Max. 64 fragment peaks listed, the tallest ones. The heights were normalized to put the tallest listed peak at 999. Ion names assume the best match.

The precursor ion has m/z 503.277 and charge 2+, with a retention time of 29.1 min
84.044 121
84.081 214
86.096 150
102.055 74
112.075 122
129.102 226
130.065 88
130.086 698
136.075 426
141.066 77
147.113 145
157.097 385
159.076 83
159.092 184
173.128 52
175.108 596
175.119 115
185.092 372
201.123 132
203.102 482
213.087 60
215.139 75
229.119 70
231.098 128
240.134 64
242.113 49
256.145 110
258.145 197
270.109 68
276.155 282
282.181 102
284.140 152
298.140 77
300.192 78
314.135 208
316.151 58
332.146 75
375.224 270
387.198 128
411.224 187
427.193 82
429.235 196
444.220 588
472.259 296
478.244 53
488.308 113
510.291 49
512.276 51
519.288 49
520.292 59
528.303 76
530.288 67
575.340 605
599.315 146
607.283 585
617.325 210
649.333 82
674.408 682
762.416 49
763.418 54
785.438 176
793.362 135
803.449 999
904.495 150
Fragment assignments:
mz,ion
84.044,imm(E-H2O)
84.081,imm(K-NH3)
86.096,imm(L/I)
102.055,imm(E)
129.102,y1-H2O
130.086,y1-NH3
147.113,y1
173.128,internal SL-CO
175.108,a2
185.092,b2-H2O
201.123,internal SL
203.102,b2
213.087,internal TE-H2O
229.119,internal EV
231.098,internal TE
258.145,y2-H2O
276.155,y2
282.181,internal VSL-H2O
298.140,internal EVS-H2O
300.192,internal VSL
314.135,b3-H2O
316.151,internal EVS
332.146,b3
375.224,y3
429.235,internal EVSL
488.308,y4
575.340,y5
674.408,y6
785.438,y7-H2O
803.449,y7
904.495,y8
Putative IDs:
1. TTEVSLVEK (confidence 0.99)
Modifications: none; Elemental formula: C43H76N10O17; Intensity explained: 61%; Bond coverage: 8 of 8; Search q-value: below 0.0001; Organism: Pisum sativum; Observed mass: 1004.539 Da; Order not fixed by the main ion series: none
Another precursor seems to contribute: KVASSGSPWYGPDR, charge 3, m/z 502.92; its peaks: y1 175.119, y3 387.198, y4 444.220, y5 607.283, b7 617.325, y6 793.362

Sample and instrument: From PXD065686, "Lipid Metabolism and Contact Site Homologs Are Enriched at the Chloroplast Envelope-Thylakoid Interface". This sample is of Lathyrus oleraceus origin. Digestion protease: trypsin. Note that the instrument was Orbitrap Eclipse.